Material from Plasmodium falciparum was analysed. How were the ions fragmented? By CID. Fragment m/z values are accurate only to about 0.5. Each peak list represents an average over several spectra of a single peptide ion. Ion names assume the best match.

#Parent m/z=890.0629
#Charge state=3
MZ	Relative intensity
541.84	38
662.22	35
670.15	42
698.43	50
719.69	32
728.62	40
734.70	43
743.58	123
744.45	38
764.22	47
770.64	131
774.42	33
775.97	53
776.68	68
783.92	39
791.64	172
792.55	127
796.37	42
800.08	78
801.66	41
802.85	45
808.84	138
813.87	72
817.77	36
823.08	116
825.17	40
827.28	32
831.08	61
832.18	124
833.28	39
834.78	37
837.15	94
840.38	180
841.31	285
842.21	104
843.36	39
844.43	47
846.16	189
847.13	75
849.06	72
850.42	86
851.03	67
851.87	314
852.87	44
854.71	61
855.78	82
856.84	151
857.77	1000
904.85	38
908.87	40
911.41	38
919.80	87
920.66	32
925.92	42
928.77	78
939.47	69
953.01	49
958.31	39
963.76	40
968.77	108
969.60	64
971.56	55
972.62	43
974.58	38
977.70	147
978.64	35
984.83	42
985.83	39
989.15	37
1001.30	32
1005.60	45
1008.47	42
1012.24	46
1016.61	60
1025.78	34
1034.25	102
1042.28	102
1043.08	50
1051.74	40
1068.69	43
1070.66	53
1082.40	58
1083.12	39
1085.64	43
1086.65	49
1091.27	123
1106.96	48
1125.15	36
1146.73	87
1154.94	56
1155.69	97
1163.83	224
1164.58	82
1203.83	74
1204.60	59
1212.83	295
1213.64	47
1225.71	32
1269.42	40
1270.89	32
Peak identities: 939.47 (y8), 977.70 (y16^2), 1034.25 (y17^2 +I), 1091.27 (y18^2 +N), 1155.69 (y19^2 +E), 844.43 (b7), 841.31 (y8-98), 743.58 (y13-98^2), 1042.28 (y18-98^2), 1146.73 (y19-18^2), 1163.83 (y20-98^2), 808.84 (y20^3 or b21-98^3), 1212.83 (y20^2 or b21-98^2), 857.77 (prec-98^3), 842.21 (y8-98 13C)
Interpretation: MLNENIEQIKQEQMASNS(+79.97)DTHK (uncertain, 55%); else MLNENIEQIKQEQMASNSDT(+79.97)HK (outside chance, 35%); else MLNENIEQIKQEQMAS(+79.97)NSDTHK (outside chance, 5%)